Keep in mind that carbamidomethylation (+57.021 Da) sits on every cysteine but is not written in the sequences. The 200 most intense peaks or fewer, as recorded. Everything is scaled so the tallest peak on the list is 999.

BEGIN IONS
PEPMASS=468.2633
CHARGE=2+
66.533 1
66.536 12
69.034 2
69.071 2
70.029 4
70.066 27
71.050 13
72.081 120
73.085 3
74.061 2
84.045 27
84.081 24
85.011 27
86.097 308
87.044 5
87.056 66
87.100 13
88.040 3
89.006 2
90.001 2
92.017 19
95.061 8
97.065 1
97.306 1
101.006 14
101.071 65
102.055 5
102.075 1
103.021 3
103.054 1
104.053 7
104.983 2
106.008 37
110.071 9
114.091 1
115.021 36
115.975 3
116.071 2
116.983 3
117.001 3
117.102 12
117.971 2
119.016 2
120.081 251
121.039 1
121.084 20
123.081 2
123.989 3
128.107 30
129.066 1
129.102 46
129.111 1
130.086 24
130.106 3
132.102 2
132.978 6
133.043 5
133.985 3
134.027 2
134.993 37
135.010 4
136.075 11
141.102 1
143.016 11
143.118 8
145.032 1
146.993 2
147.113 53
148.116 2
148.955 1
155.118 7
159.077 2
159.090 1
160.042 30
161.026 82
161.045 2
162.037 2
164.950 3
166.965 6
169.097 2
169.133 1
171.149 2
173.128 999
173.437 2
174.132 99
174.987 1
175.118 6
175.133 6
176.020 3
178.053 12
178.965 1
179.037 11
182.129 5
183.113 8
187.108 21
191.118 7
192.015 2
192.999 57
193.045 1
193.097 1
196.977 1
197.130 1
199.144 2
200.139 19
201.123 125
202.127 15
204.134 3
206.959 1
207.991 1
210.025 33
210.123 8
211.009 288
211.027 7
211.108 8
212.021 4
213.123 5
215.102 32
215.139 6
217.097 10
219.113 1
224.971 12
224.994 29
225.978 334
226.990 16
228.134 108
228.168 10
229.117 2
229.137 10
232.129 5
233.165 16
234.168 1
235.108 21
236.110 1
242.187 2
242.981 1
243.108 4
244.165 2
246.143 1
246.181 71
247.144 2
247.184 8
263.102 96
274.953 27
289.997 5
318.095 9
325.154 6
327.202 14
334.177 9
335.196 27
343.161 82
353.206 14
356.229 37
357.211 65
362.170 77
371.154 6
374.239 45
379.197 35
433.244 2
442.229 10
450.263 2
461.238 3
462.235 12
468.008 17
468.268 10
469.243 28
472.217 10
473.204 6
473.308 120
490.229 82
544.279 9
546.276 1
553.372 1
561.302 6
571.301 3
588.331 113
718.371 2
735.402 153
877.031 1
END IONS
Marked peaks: 72.081 (V immonium), 73.085 (V immonium isotope), 84.045 (Q-17 immonium), 84.081 (K-17 immonium), 86.097 (L/I immonium), 87.100 (L/I immonium isotope), 88.040 (D immonium), 101.071 (Q immonium), 102.075 (Q immonium isotope), 120.081 (F immonium), 121.084 (F immonium isotope), 129.102 (y1-18), 130.086 (y1-17), 130.106 (y1-18 isotope), 147.113 (y1), 148.116 (y1 isotope), 173.128 (a2), 174.132 (a2 isotope), 175.133 (a2 2nd isotope), 183.113 (b2-18), 187.108 (internal DV-28), 200.139 (internal VQ-28), 201.123 (b2), 202.127 (b2 isotope), 215.102 (internal DV), 228.134 (internal VQ), 229.137 (internal VQ isotope), 235.108 (internal FD-28), 236.110 (internal FD-28 isotope), 246.181 (y2), 247.184 (y2 isotope), 263.102 (internal FD), 327.202 (internal VQV), 343.161 (internal DVQ), 356.229 (y3-18), 357.211 (y3-17), 362.170 (internal FDV), 374.239 (y3), 442.229 (internal DVQV), 473.308 (y4), 490.229 (internal FDVQ), 544.279 (b5-18), 588.331 (y5), 718.371 (y6-17), 735.402 (y6)
Proposed sequence: SLFDVQVK
Confidence in the match: 99%
Not ruled out: none
PTMs: none | Monoisotopic mass: 934.5124 Da | Explained intensity: 66% | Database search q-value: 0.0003 | Taxon: Oryctolagus cuniculus | Precursor neutral mass: 934.512 Da | Peptide ends: one end was not made by the enzyme

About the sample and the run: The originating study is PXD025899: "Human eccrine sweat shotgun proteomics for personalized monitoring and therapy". Sample species: Homo sapiens. Conditions of this sample: material: eccrine sweat; clinical group: healthy. Proteolysis was carried out with trypsin. Spectrometer: Q Exactive Plus. The software merged each recognised isotope cluster into one peak at charge 1.